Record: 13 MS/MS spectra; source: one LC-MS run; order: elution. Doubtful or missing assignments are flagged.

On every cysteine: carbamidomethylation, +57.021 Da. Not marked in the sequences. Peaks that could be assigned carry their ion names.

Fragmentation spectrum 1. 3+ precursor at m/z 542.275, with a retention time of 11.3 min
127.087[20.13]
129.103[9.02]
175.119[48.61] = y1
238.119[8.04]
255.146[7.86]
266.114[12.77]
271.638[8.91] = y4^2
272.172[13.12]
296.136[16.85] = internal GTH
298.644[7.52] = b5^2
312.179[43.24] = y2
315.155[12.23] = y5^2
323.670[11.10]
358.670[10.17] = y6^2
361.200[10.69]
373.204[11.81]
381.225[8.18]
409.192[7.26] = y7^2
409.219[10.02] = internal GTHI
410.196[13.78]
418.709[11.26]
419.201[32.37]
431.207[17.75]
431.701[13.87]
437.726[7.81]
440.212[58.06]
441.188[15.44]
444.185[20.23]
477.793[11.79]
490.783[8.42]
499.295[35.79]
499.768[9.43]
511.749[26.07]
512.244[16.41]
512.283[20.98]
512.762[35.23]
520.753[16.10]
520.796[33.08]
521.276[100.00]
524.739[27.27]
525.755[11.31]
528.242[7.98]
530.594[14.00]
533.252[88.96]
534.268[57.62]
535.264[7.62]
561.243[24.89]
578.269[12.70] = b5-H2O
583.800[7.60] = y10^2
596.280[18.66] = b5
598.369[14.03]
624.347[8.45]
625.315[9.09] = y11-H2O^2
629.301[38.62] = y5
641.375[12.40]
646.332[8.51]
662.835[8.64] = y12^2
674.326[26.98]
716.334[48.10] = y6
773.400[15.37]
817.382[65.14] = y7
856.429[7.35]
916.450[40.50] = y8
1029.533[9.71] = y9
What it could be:
* EK(carb)GTHIVTSSTEHR [75%]
* (carb)-EKGTHIVTSSTEHR [15%]
These differ only in where the modification sits.
Neutral mass: 1623.803 Da

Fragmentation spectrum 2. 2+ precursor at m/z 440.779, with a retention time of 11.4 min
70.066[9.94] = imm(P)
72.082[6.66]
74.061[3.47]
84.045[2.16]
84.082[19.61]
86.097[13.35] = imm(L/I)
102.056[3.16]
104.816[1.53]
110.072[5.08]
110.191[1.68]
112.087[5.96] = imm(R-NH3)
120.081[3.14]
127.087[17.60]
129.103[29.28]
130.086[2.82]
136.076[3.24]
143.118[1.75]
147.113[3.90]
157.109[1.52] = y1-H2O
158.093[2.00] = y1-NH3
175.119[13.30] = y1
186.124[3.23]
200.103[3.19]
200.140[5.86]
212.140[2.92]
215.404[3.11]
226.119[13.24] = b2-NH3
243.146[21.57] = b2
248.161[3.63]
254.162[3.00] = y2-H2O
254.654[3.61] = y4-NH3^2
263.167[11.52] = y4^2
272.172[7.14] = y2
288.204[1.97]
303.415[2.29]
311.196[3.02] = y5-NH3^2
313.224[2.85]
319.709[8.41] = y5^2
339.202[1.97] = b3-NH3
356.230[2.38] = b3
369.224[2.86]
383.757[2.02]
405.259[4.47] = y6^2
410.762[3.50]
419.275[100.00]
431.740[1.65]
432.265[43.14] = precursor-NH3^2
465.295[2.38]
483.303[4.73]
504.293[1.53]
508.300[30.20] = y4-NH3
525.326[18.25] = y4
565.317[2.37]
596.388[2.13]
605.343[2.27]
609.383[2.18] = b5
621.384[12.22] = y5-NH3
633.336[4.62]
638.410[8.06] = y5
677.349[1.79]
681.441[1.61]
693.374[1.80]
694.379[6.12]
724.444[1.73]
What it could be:
* AK(carb)LPRPR [55%]
* (carb)-AKLPRPR [30%]
These differ only in where the modification sits.
Neutral mass: 879.543 Da

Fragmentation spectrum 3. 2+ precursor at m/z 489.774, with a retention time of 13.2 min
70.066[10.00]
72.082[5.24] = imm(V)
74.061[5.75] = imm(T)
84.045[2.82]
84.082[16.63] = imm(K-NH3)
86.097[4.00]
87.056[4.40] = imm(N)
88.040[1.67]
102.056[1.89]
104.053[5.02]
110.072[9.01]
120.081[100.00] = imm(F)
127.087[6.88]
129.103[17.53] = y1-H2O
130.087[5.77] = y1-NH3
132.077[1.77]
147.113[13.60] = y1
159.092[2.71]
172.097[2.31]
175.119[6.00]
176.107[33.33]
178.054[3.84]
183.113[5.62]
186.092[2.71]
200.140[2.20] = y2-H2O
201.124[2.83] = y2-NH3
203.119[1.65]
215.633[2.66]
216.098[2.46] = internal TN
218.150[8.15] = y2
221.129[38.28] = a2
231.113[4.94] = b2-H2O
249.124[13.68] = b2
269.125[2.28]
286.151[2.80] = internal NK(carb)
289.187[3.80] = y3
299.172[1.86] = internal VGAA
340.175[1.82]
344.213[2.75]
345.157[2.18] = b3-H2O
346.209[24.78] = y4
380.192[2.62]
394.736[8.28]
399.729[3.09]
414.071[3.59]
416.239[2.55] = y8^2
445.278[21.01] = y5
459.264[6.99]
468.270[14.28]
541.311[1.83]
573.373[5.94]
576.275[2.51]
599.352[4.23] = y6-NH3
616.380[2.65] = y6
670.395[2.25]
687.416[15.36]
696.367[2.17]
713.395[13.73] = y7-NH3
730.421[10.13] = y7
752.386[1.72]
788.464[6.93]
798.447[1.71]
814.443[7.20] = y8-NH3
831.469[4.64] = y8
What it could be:
* FTNK(carb)VGAAK [90%]
Modified residues: carbamylation on K4
Share of listed intensity explained: 64%
Backbone bonds with an ion: 8 of 8
Neutral mass: 977.533 Da

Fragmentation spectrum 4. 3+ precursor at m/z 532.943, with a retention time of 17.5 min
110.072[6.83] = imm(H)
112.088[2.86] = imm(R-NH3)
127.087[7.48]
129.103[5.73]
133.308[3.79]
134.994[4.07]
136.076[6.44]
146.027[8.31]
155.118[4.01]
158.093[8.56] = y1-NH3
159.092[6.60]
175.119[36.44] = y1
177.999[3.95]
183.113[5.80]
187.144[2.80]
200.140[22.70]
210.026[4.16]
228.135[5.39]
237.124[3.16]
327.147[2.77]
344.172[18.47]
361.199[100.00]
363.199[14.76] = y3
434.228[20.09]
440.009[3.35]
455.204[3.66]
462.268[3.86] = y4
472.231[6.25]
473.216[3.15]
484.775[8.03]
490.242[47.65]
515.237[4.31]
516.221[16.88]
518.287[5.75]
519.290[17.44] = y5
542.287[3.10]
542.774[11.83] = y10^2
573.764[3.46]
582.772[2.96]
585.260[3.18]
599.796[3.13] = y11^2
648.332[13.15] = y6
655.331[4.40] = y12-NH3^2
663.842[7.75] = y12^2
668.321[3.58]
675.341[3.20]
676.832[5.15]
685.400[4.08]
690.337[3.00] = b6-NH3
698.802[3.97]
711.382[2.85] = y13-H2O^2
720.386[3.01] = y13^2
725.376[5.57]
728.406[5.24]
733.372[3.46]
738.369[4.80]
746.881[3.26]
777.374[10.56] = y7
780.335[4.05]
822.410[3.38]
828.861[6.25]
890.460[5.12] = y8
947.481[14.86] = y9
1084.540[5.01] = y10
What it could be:
* (carb)-NLKNHGLEEGVSTR [70%]
* NLK(carb)NHGLEEGVSTR [20%]
These differ only in where the modification sits.
Neutral mass: 1595.807 Da

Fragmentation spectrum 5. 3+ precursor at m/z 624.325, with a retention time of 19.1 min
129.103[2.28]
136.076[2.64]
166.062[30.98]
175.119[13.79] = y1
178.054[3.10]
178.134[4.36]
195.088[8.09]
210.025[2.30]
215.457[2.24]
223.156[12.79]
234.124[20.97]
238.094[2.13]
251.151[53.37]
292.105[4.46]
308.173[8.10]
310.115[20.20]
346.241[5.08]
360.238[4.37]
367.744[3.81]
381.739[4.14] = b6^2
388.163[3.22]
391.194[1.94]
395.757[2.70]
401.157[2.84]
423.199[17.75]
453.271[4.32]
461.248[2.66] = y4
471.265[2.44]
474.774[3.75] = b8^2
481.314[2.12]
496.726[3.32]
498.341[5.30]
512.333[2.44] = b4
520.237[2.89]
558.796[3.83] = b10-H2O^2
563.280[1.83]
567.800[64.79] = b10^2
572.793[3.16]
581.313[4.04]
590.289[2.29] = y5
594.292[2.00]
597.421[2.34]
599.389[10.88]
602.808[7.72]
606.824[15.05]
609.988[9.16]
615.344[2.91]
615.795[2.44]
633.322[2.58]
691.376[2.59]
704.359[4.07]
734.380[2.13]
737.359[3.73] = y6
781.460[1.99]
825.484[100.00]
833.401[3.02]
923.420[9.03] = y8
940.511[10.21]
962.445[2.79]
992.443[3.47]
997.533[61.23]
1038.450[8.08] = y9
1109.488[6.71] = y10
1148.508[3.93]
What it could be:
* (carb)-RAKIIHADGEFEASQR [50%]
* RAK(carb)IIHADGEFEASQR [30%]
These differ only in where the modification sits.
Neutral mass: 1869.953 Da

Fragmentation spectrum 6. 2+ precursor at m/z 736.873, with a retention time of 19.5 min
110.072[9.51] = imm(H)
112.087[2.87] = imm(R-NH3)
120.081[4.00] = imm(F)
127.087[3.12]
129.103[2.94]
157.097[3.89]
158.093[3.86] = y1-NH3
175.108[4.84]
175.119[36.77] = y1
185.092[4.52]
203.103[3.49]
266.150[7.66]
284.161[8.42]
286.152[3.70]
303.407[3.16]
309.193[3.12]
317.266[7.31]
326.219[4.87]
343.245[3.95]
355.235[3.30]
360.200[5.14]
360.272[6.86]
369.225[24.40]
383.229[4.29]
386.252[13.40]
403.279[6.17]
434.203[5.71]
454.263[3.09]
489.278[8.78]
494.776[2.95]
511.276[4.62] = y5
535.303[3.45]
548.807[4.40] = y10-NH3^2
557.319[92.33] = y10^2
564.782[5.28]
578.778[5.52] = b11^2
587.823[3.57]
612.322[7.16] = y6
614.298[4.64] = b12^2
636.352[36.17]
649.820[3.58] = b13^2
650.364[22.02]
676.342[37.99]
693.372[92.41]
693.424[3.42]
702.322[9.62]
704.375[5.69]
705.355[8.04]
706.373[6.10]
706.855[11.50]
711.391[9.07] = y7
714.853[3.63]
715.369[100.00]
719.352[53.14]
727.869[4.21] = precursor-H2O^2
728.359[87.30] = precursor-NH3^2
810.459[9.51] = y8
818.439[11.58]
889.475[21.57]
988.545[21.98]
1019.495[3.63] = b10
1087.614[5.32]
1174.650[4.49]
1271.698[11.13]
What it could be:
* (carb)-SGGDFRVVTGHAAR [70%]
Neutral mass: 1471.731 Da

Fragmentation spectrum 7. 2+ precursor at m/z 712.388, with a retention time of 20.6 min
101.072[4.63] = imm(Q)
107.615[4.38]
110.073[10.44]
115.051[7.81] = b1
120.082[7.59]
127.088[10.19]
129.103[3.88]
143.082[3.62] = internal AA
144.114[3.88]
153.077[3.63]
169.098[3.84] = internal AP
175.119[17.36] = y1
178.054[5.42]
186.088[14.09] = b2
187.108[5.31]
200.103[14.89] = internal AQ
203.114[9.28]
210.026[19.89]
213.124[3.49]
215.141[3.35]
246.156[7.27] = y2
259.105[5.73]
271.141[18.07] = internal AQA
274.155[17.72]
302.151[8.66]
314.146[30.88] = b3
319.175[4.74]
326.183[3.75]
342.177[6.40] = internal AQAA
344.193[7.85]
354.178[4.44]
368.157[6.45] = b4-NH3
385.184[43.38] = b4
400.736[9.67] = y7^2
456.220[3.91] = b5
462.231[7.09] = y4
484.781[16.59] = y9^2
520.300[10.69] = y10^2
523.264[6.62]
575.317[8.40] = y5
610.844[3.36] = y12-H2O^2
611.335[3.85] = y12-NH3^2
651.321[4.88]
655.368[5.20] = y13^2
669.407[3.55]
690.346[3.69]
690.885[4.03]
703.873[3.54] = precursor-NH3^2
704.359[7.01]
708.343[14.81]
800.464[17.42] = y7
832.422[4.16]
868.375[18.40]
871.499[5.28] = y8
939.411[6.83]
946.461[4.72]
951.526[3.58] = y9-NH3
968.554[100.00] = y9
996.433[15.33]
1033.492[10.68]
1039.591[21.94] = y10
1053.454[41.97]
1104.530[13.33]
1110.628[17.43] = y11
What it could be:
* (carb)-AAQAAPAPKLESAR [90%]
Modified residues: carbamylation on the N-terminus
Share of listed intensity explained: 58%
Backbone bonds with an ion: 11 of 13
Neutral mass: 1422.761 Da

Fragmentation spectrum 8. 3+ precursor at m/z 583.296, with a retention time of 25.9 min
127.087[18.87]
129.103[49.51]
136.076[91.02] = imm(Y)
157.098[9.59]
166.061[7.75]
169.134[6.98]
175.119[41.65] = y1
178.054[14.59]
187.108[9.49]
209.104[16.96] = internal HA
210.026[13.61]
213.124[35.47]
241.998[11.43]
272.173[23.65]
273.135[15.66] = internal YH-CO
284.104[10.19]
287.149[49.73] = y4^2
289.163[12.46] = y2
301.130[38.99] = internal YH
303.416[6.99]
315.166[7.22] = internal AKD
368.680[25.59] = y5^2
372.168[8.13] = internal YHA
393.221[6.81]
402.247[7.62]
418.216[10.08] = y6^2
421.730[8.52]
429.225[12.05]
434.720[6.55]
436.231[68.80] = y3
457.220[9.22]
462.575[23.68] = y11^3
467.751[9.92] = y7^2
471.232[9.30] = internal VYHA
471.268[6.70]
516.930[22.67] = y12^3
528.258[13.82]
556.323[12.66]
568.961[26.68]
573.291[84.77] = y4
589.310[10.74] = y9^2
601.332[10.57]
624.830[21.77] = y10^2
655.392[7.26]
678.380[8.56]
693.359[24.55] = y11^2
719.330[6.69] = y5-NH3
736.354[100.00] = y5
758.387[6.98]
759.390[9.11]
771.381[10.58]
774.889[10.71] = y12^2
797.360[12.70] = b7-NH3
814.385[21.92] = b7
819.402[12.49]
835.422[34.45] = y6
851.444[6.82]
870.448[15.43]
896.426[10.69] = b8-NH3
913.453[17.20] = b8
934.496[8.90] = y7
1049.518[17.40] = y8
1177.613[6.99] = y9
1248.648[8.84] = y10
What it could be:
* (carb)-GVYHAKDVVYHFNR [85%]
Modified residues: carbamylation on the N-terminus
Share of listed intensity explained: 67%
Backbone bonds with an ion: 12 of 13
Neutral mass: 1746.866 Da

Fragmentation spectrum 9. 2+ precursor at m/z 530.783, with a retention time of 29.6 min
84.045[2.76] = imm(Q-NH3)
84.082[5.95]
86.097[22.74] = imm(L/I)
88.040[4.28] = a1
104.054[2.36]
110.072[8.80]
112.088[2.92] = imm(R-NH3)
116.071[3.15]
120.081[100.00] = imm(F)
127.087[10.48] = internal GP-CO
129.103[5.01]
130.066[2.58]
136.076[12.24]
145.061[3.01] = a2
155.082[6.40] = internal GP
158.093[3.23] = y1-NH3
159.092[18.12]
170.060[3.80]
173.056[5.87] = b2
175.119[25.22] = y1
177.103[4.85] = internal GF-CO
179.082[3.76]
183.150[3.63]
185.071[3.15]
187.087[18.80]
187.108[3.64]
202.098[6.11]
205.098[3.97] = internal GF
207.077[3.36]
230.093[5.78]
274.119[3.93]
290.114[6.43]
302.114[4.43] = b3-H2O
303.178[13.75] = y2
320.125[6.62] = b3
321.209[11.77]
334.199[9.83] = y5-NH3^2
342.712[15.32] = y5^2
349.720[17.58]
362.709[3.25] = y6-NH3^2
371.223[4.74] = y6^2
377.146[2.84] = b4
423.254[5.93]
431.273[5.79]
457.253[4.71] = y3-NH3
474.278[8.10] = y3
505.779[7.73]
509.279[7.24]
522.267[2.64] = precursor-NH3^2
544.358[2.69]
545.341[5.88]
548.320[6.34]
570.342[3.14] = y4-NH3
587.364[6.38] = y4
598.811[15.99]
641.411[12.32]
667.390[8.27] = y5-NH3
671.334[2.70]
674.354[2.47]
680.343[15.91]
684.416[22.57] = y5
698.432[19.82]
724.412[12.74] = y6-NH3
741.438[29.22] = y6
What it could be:
* DGFGPLK(carb)QR [90%]
Modified residues: carbamylation on K7
Share of listed intensity explained: 58%
Backbone bonds with an ion: 7 of 8
Neutral mass: 1059.551 Da

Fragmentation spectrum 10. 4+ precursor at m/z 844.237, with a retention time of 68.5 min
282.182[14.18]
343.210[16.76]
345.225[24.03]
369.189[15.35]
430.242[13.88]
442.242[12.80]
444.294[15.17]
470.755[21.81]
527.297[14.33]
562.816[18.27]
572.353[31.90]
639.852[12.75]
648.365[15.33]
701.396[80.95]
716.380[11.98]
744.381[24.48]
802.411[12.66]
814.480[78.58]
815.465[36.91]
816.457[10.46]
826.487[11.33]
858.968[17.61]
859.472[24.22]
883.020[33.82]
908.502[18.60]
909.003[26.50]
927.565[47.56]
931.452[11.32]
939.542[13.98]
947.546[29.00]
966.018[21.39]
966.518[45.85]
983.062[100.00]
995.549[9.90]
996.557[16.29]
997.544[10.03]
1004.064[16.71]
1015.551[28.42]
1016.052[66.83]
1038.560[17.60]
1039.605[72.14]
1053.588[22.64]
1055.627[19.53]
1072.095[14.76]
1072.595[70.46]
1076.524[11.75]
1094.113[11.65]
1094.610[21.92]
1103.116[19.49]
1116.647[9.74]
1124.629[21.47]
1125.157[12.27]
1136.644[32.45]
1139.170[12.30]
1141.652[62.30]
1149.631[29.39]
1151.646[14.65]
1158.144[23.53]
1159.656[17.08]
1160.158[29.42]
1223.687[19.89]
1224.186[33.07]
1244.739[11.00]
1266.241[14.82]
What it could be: no peptide assigned
Neutral mass: 3372.919 Da

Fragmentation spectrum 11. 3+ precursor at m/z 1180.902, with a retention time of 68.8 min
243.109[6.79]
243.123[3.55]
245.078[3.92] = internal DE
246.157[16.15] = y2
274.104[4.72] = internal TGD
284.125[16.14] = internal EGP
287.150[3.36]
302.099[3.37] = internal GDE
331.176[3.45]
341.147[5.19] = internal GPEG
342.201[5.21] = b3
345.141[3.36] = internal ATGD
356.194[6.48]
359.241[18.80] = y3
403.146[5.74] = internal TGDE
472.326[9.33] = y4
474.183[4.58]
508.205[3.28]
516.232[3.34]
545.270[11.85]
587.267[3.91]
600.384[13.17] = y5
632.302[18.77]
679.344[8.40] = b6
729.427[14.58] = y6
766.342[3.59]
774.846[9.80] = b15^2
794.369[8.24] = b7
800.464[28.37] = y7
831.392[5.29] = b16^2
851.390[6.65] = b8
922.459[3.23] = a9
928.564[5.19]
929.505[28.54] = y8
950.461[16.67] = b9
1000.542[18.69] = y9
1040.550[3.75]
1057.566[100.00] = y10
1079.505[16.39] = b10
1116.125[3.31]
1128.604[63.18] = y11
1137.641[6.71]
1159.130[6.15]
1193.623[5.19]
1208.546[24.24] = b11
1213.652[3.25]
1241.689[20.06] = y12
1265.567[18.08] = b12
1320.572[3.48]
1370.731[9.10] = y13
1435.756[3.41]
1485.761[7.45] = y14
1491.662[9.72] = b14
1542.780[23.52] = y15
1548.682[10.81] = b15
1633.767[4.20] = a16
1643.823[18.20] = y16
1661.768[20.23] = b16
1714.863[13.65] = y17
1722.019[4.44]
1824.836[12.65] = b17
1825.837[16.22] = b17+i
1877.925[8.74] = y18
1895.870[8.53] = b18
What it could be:
* DILAEHN(deam)GVEEGPEGLYATGDELAGAEAEQILAR at M+2 [90%]
Modified residues: deamidation on N7
Share of listed intensity explained: 85%
Backbone bonds with an ion: 27 of 33
Neutral mass: 3539.684 Da (M+2 peak)

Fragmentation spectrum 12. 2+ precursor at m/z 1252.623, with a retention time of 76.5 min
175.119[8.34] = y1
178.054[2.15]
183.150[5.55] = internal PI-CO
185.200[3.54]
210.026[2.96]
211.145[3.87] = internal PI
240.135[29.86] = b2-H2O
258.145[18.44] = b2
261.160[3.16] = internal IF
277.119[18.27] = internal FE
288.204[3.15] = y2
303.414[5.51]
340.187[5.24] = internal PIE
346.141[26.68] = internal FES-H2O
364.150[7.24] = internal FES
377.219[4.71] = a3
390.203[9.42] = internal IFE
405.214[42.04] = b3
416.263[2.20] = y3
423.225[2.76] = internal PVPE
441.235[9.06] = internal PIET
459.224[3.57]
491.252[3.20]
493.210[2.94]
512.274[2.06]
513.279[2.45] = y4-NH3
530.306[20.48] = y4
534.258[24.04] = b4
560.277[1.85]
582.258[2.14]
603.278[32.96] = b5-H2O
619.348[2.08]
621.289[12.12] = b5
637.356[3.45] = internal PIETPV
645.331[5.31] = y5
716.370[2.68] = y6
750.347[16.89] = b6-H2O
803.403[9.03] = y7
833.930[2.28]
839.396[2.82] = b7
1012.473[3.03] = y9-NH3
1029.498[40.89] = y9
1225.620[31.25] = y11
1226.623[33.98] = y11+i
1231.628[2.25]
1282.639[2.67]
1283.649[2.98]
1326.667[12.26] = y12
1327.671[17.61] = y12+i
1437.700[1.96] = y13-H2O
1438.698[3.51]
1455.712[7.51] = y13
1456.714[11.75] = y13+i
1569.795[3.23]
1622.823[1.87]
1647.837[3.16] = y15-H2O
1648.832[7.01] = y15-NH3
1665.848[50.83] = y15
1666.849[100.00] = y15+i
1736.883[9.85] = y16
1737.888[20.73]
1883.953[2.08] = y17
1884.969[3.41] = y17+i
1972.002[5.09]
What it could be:
* (carb)-TIFESFAPIETPVPESADNQLR [90%]
Modified residues: carbamylation on the N-terminus
Share of listed intensity explained: 90%
Backbone bonds with an ion: 17 of 21
Neutral mass: 2503.231 Da

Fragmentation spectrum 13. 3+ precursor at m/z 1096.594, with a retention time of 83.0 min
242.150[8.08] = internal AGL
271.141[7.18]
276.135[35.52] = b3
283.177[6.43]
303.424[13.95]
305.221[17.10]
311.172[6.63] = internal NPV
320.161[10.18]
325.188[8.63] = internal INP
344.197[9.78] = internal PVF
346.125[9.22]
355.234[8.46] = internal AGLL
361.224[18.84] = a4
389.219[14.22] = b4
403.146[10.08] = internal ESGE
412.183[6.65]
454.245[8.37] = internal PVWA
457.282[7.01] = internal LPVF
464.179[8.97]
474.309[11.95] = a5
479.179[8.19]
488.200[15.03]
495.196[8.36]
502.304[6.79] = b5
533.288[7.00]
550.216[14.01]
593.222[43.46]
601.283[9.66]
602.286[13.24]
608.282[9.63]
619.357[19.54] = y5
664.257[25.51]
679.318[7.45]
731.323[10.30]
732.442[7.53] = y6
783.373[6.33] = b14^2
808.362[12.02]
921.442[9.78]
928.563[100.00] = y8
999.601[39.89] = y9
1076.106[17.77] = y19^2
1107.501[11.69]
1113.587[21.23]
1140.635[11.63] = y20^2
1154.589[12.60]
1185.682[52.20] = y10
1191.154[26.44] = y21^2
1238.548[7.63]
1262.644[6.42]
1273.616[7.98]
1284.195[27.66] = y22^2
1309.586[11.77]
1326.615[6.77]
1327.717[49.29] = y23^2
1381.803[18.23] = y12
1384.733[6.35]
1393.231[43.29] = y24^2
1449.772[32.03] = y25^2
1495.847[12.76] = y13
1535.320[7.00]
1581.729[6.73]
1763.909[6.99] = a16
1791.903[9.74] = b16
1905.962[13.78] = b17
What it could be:
* FAGLLMSWTESGERLINPVWAPVLPVFTR at M+1 [99%]
Modified residues: none
Share of listed intensity explained: 63%
Backbone bonds with an ion: 16 of 28
Neutral mass: 3286.760 Da (M+1 peak)

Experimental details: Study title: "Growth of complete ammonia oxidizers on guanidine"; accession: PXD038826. Organism: Candidatus Nitrospira inopinata. enzyme=trypsin. Spectra from Q Exactive HF, fragmentation method HCD.